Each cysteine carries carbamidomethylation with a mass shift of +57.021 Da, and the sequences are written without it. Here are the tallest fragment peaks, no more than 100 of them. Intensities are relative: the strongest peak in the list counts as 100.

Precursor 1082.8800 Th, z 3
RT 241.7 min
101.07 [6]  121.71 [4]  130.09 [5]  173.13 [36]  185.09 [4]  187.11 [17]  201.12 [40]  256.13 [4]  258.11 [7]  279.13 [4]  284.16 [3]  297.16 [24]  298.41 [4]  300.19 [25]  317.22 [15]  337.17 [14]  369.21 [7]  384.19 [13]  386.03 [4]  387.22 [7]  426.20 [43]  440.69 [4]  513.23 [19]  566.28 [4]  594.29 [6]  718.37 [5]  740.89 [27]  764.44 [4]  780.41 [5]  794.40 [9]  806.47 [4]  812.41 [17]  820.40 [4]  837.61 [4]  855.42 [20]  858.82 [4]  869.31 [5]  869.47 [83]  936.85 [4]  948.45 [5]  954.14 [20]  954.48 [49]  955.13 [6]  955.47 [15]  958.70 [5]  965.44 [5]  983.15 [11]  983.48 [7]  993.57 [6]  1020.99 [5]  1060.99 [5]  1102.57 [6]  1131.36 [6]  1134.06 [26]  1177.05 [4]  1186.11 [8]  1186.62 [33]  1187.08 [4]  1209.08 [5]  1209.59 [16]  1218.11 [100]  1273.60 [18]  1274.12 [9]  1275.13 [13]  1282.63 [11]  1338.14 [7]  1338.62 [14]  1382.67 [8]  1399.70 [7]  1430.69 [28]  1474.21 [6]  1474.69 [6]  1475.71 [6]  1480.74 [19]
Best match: SLVSPAQEPAPLQTAM(+15.99)EPQTTVVHNATDGIK (very likely)
Modifications: oxidation on M16; Calculated mass: 3245.6238 Da; Mass error: -1.7 ppm; Matched intensity: 54%; From protein: Calcium/calmodulin-dependent protein kinase type II subunit gamma (CAMK2G, Q13555); Neutral mass: 3245.618 Da; Stretches of unproven order: S1-L2, P5-Q7, P9-A10, P11-E17, P18-V23, N25-D28, G29-K31
Peak annotations: 101.07 imm Q; 130.09 y(1)-NH3; 173.13 a(2); 185.09 int(SP); 187.11 int(VS); 201.12 b(2); 256.13 int(SPA); 258.11 int(QE); 284.16 int(VSP); 297.16 int(PAQ); 300.19 b(3); 317.22 y(3); 369.21 b(4)-H2O; 384.19 int(SPAQ); 387.22 b(4); 426.20 int(PAQE); 718.37 y(7); 740.89 y(14)(2+); 794.40 b(8)-H2O; 812.41 b(8); 855.42 y(8); 1134.06 y(21)(2+); 1186.11 y(23)-CH4SO(2+); 1209.59 y(23)-NH3(2+); 1218.11 y(23)(2+); 1274.12 y(24)-NH3(2+); 1282.63 y(24)(2+); 1338.14 y(25)-NH3(2+); 1430.69 y(27)(2+); 1474.21 y(28)(2+)

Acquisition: Species sampled: Homo sapiens. Recorded for this sample: extract: multidrug inhibitor bead kinase enrichment; method: 2 m monolithic silica-C18 column, Q Exactive. Ions fragmented via HCD.